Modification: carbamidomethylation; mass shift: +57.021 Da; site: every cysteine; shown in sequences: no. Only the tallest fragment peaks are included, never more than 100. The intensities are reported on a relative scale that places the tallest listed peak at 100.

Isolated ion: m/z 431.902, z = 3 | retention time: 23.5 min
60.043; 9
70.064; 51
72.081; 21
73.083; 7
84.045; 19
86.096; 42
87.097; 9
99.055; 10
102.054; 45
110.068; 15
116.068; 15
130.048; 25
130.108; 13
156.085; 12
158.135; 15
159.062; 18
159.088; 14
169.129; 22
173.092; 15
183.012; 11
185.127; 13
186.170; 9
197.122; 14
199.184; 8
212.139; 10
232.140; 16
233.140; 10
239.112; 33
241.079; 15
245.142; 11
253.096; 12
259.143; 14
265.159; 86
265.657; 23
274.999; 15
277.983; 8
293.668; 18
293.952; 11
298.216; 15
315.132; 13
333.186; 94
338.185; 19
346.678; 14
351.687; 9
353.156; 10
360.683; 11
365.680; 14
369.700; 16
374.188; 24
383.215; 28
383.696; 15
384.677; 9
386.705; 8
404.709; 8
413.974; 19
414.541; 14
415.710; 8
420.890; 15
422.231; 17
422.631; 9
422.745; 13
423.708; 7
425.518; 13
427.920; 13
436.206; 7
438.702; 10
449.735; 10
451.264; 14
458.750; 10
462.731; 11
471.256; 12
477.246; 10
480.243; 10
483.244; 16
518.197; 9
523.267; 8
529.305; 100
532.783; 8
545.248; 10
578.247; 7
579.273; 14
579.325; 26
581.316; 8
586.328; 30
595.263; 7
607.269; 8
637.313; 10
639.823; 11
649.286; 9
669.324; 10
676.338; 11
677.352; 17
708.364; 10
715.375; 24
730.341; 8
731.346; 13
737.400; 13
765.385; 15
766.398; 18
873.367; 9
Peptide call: THVLQEGPVTGR
Match confidence: high, 99%
PTMs: none | Molecular formula: C55H92N18O18 | Theoretical neutral mass: 1292.6837 Da | Explained intensity: 42% | Stretches of unproven order: T1-H2, P8-V9, G11-R12
Peak identities:
70.06,immonium P
72.08,immonium V
84.05,immonium E-H2O
86.10,immonium L/I
102.05,immonium E
232.14,y2
239.11,b2
265.16,y5++
293.67,y6++
333.19,y3
338.19,b3
374.19,b7-H2O++
451.26,b4
523.27,b10-NH3++
529.31,y5
579.33,b5
586.33,y6
708.36,b6
715.38,y7
765.39,b7

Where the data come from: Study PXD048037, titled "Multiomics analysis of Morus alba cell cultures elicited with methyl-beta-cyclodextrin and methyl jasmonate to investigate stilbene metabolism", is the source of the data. The sample was obtained from Morus alba. Experimental condition: material: suspension culture cells; extract: total protein, phenol extraction, tryptic digest. Peptides were generated by digestion with trypsin. Instrument used: 6550 iFunnel Q-TOF LC/MS. Fragmentation used: CID.